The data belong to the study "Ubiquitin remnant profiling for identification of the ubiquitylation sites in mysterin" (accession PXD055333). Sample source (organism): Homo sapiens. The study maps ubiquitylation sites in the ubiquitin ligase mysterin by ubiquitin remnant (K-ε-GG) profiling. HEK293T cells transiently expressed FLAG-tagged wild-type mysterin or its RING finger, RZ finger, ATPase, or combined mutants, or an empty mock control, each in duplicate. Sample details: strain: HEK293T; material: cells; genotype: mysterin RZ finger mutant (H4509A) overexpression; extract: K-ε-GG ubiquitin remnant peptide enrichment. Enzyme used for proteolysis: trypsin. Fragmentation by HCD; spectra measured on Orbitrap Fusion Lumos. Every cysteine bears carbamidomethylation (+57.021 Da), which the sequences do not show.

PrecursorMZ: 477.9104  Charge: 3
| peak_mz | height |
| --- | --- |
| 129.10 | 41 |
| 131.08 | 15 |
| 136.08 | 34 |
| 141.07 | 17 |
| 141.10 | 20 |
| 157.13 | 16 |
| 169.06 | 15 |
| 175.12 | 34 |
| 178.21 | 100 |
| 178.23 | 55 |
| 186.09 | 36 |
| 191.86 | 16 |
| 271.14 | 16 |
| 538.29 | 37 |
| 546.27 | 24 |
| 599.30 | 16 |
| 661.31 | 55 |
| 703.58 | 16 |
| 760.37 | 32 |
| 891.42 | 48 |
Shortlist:
1) GQLK[+114.0429]MVDSFHR - 99%
Mods: a diglycine remnant of ubiquitin on K4 | Molecular formula: C61H98N20O18S | Calculated monoisotopic mass: 1430.7089 Da | Intensity explained: 38% | Cleavages seen: 6 of 10 | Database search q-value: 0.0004
Fragment assignments: 175.12 -> y1, 546.27 -> y4, 661.31 -> y5, 760.37 -> y6, 891.42 -> y7, 186.09 -> b2, 169.06 -> b2-NH3